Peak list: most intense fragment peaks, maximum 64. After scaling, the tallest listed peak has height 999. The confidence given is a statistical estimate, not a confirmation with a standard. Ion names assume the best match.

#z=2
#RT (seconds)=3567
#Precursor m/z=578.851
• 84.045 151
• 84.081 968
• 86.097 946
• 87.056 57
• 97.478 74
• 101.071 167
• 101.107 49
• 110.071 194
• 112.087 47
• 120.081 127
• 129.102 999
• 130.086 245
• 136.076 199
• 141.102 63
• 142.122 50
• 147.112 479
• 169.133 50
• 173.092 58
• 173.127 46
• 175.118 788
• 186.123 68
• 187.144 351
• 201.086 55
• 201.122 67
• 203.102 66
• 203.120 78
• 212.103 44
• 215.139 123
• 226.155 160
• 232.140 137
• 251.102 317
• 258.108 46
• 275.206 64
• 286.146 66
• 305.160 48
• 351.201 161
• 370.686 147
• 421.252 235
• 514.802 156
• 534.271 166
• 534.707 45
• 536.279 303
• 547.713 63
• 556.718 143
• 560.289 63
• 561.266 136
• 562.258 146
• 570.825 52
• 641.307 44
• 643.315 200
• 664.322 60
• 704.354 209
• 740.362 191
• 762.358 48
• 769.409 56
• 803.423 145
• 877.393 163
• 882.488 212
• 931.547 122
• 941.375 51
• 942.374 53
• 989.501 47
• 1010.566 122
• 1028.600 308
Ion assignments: 147.11 is y1 | 275.21 is y2 | 931.55 is y8 | 1028.60 is y9 | 514.80 is y9(2+) | 226.16 is b2 | 769.41 is b7 | 882.49 is b8 | 129.10 is y1-H2O | 130.09 is y1-NH3 | 101.11 is a1 | 84.08 is immonium K-NH3 | 86.10 is immonium L/I
Top hit: KPTLDDVLKK (0.99)
Modifications: none
Formula: C52H93N13O16
Calculated mass: 1155.6863 Da
Explained intensity: 42%
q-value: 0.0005
Protein match: Very-long-chain enoyl-CoA reductase (TSC13, Q99190)
Residues: 22-31
Protein's organism: Saccharomyces cerevisiae
Measured neutral mass: 1155.687 Da

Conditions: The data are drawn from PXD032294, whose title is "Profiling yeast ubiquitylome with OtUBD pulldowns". The sample derives from Saccharomyces cerevisiae. Experimental condition: material: whole cell lysate, affinity pulldown eluate; medium: YPD; time: mid-exponential phase. Protease for the digest: trypsin. Which instrument? Q Exactive.